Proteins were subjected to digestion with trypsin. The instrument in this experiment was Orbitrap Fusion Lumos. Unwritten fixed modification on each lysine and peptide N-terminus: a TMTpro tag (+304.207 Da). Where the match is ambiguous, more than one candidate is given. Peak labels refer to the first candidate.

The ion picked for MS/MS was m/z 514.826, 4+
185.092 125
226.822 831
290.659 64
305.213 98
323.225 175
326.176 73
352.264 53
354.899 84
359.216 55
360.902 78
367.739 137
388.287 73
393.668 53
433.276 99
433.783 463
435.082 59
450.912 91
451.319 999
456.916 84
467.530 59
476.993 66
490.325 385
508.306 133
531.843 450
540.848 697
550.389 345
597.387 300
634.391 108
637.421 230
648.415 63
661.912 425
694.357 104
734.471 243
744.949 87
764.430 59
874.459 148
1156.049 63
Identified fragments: 451.319 y1 +K, 550.389 y2 +V, 637.421 y3 +S, 734.471 y4 +P, 367.739 y4^2, 433.783 b2^2 +EK, 490.325 b3^2 +L, 540.848 b4^2 +T, 597.387 b5^2 +I, 661.912 b6^2 +E, 531.843 b4-H2O^2, 744.949 b8-H2O^2, 185.092 internal-PS, 305.213 tag ion
ID: EKLTIEPSVK
How sure: near certain
Modifications: only the fixed ones
Monoisotopic mass: 2055.2761 Da
Matched intensity: 65%
Bonds covered: 8 of 9
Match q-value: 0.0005
Measured neutral mass: 2055.275 Da
Order not fixed by the main ion series: E1-K2